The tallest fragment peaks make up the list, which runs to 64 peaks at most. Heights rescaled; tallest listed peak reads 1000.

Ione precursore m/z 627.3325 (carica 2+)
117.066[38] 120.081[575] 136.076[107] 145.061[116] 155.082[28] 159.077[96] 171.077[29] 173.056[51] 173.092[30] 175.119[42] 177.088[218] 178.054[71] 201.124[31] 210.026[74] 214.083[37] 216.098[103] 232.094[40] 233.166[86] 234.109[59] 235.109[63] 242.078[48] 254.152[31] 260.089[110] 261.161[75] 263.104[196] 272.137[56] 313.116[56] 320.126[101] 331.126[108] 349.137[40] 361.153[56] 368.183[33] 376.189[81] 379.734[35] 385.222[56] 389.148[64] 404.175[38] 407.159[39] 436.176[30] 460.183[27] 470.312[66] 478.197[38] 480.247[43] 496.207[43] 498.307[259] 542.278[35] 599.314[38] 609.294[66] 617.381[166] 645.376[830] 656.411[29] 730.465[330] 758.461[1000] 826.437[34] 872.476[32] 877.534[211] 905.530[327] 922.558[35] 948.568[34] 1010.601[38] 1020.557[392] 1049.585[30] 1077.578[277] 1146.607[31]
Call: RDILFLFDGSA 99%
Mods: none
Error: +4.2 ppm
Share of listed intensity explained: 85%
Backbone bonds with an ion: 8 of 10
Protein: Collagen alpha-3(VI) chain (COL6A3, P12111)
Species: Homo sapiens
Neutral mass: 1252.650 Da
Explained peaks: 758.461 b6; 645.376 b5; 120.081 F immonium; 1020.557 b8; 730.465 a6; 905.530 b7; 1077.578 b9; 498.307 b4; 177.088 y2; 877.534 a7; 263.104 int(FD); 617.381 a5; 145.061 int(GS); 260.089 int(DGS); 331.126 y4-H2O; 216.098 y3-H2O; 320.126 int(FDG); 159.077 y2-H2O; 233.166 int(LF-CO); 376.189 int(LFD); 261.161 int(LF); 609.294 y6; 470.312 a4; 235.109 int(FD-CO); 234.109 y3; 385.222 b3; 272.137 b2; 173.056 int(DG); 242.078 int(DGS-H2O); 496.207 y5; 349.137 y4; 407.159 int(FDGS); 478.197 y5-H2O; 117.066 int(GS-CO); 379.734 b6(2+); 1146.607 b10-H2O; 1049.585 a9

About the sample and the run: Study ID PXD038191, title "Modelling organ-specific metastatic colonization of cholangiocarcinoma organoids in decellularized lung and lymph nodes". The sample was sourced from Homo sapiens. Recorded for this sample: material: decellularized lung tissue. Cleaved with trypsin. The instrument in this experiment was Orbitrap Fusion Lumos; ions were fragmented by HCD.